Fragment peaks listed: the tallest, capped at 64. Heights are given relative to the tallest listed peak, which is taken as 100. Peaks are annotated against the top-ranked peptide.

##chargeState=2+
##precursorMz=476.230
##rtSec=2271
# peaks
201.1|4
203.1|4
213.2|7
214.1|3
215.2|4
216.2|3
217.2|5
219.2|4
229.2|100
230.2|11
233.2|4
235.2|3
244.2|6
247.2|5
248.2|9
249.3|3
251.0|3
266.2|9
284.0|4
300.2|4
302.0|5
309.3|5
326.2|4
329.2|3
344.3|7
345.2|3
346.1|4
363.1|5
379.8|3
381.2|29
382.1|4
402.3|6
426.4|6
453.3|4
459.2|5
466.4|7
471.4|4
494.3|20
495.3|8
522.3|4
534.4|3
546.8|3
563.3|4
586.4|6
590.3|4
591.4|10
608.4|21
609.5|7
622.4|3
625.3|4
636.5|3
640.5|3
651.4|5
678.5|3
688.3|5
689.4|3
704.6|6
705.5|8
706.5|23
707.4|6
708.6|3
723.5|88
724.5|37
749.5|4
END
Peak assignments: 229.2 (y2), 248.2 (b3-H2O), 266.2 (b3), 344.3 (y3), 381.2 (b4), 382.1 (b4 13C), 494.3 (b5), 495.3 (b5 13C), 591.4 (b6-NH3), 608.4 (b6), 609.5 (b6 13C), 706.5 (b7-NH3), 707.4 (b7-NH3 13C), 723.5 (b7), 724.5 (b7 13C)
Proposed peptide: HGADLNDPL
Reliability: tentative
Other possibilities: HGADINDPL [tentative]
The sequence fits with Ile and with Leu.
Neutral mass: 950.445 Da

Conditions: Organism(s): Arabidopsis thaliana. Conditions of this sample: genotype: DCS4 overexpression (Flag tag); treatment: immunoprecipitation bait DCS4 (Flag tag). Digestion was done with trypsin. MS/MS on Orbitrap Fusion, fragmentation by HCD. Expect fragment mass errors of up to 0.5 m/z.